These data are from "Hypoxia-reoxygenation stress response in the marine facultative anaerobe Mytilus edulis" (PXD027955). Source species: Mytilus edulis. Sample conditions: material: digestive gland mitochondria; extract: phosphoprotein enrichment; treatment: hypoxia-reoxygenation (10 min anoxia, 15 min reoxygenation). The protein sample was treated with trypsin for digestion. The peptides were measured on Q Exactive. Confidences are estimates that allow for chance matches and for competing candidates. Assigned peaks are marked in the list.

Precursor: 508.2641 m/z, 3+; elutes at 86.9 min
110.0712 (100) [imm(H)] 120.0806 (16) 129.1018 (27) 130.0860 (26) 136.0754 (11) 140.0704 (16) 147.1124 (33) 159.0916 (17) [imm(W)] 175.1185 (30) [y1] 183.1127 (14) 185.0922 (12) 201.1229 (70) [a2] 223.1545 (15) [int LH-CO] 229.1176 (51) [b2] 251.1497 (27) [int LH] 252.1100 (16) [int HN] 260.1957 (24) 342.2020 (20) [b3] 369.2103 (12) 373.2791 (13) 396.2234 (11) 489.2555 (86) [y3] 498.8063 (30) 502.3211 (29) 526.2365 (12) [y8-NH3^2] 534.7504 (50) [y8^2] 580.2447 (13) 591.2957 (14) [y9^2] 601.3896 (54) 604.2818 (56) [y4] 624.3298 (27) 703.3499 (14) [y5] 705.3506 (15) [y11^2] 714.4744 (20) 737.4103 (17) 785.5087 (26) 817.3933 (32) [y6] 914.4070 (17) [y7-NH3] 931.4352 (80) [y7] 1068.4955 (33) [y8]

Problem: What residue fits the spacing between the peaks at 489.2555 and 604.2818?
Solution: Delta = 115.0263; match: aspartate (D) (residue mass 115.0269).

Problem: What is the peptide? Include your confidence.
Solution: IDILHNNVDWQR, 0.99
Probable second peptide in the scan: QTALVELLK (2+), giving y1 = 147.1124; y2 = 260.1957; y3 = 373.2791; y4 = 502.3211; y5 = 601.3896; y6 = 714.4744; y7 = 785.5087